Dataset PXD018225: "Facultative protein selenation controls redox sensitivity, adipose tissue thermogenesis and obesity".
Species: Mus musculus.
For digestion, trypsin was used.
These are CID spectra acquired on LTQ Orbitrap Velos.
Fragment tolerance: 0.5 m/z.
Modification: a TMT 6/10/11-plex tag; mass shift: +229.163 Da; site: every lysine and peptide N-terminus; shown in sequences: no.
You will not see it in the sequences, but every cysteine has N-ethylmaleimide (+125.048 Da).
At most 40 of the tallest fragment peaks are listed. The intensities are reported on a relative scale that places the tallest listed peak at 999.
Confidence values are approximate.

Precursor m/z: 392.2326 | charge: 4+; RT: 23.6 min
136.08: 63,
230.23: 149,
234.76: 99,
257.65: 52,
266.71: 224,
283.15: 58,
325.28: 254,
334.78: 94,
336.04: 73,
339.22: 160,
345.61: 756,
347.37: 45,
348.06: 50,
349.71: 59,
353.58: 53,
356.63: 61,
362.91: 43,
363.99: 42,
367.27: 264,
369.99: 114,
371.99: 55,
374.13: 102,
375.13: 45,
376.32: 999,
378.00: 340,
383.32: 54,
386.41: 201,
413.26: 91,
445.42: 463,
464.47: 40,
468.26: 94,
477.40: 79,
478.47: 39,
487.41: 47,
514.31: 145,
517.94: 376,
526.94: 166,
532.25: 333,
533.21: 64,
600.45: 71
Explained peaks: b4(3+) 345.61, y5(2+) 445.42, b4(2+) 517.94, b5(3+) 378.00, y4 532.25, b1 367.27, y4(2+) 266.71, y6(2+) 526.94, a1 or b3(2+) 339.22, b2 514.31, y7(2+) 600.45, y4 13C 533.21, imm(Y) 136.08
Call: HFYKPM(+15.99)LR
Chance of being right: 99%
Chemical formula: C68[13C]8H118N16[15N]2O15S | Monoisotopic mass: 1564.8954 Da | Error: +3.8 ppm | Bonds covered: 5 of 7